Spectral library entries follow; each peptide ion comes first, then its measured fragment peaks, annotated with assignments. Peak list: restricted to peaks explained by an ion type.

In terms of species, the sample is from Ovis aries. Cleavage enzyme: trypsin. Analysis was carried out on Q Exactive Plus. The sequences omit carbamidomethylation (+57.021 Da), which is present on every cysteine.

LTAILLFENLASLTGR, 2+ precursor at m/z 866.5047
120.081 175 Imm-F
157.134 60 internal-AI-CO
173.092 50 internal-TA
175.119 89 y1
185.128 82 internal-AI
197.128 322 b2-H2O
199.180 105 internal-IL-CO
215.139 95 b2
227.175 160 internal-IL
232.141 61 y2
261.159 37 internal-LF
268.165 614 b3-H2O
286.176 382 b3
298.211 94 internal-AIL
333.188 119 y3
371.265 194 a4
381.249 228 b4-H2O
399.260 323 b4
446.271 68 y4
484.348 71 a5
494.333 129 b5-H2O
504.246 38 internal-LFEN
512.342 134 b5
533.304 200 y5
604.340 209 y6
717.426 107 y7
814.442 90 y8-NH3
831.467 301 y8
942.498 48 y9-H2O
943.490 65 y9-NH3
960.511 428 y9
1089.578 39 y10-H2O
1107.578 999 y10
1220.665 775 y11
1333.745 601 y12
1446.832 89 y13
1517.866 90 y14
P(correct): 0.99

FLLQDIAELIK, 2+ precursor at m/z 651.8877
101.071 88 Imm-Q
102.055 78 Imm-E
120.081 999 Imm-F
129.102 174 y1-H2O
130.086 135 y1-NH3
147.113 117 y1
199.181 129 internal-LL-CO
201.086 35 internal-AE
215.139 76 internal-EL-CO
227.177 64 internal-LL
233.165 750 a2
242.150 85 internal-LQ
243.133 67 internal-EL
244.092 57 internal-QD
260.196 111 y2
261.160 362 b2
314.171 102 internal-IAE
357.178 120 internal-LQD
373.279 85 y3
427.254 41 internal-IAEL
429.199 97 internal-DIAE
456.262 51 y8-H2O 2+
470.259 42 internal-LLQD
502.323 57 y4
573.360 143 y5
686.443 71 y6
801.467 250 y7
912.504 135 y8-NH3
929.520 144 y8
P(correct): 0.99

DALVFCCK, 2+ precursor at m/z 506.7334
72.081 310 Imm-V
84.081 192 Imm-K-NH3
86.097 999 Imm-L/I
88.040 45 a1
120.081 312 Imm-F
129.102 223 y1-H2O
130.086 75 y1-NH3
133.043 66 Imm-C(cam)
147.113 139 y1
159.076 160 a2
185.164 74 internal-LV-CO
187.071 149 b2
213.159 32 internal-LV
289.133 28 y2-H2O
300.155 67 b3
307.143 166 y2
467.173 90 y3
614.242 121 y4
713.312 78 y5
P(correct): 0.99

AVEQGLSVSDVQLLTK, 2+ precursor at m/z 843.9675
129.102 155 y1-H2O
130.086 104 y1-NH3
143.118 999 a2
147.113 199 y1
171.113 774 b2
186.087 233 internal-QG
228.134 135 internal-VQ
229.118 109 internal-VE
240.098 632 internal-EQ-H2O
240.133 84 internal-GLS-H2O
242.150 128 internal-QL
248.161 376 y2
258.108 296 internal-EQ
258.144 90 internal-GLS
282.145 142 b3-H2O
297.120 528 internal-EQG-H2O
299.171 176 internal-QGL
300.154 206 b3
302.135 108 internal-VSD
315.130 207 internal-EQG
341.219 112 internal-VQL
343.161 103 internal-DVQ
357.177 92 internal-VEQ
361.245 349 y3
389.167 90 internal-SVSD
410.202 155 b4-H2O
428.213 97 b4
430.193 209 internal-SDVQ
474.329 459 y4
485.234 204 b5
585.364 142 y5-NH3
602.388 350 y5
701.457 351 y6
816.483 206 y7
903.514 965 y8
1002.582 438 y9
1089.615 926 y10
1202.700 179 y11
1259.722 473 y12
1370.757 98 y13-NH3
P(correct): 0.99

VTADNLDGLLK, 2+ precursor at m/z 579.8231
84.081 146 Imm-K-NH3
86.097 999 Imm-L/I
87.056 36 Imm-N
88.040 31 Imm-D
129.102 172 y1-H2O
130.086 65 y1-NH3
147.112 115 y1
173.128 183 a2
183.112 94 b2-H2O
201.123 124 b2
244.166 45 a3
254.150 36 b3-H2O
260.197 46 y2
286.139 31 internal-LDG
430.301 91 y4
545.332 53 y5
772.455 54 y7
887.478 54 y8
958.517 87 y9
P(correct): 0.99

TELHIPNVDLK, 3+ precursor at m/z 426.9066
102.055 110 Imm-E
110.071 999 Imm-H
129.102 520 y1-H2O
130.086 251 y1-NH3
147.113 482 y1
203.103 365 a2
231.097 159 b2
242.187 83 y2-H2O
260.196 582 y2
311.170 105 internal-PNV
362.181 222 internal-ELH-H2O
364.234 237 internal-LHI
375.222 178 y3
380.193 321 internal-ELH
453.244 165 a4
463.228 82 b4-H2O
474.289 115 y4
481.239 312 b4
493.276 76 internal-ELHI
516.293 408 y9-NH3 2+
539.279 157 internal-PNVDL
588.331 125 y5
594.323 101 b5
685.386 614 y6
798.468 175 y7
P(correct): 0.99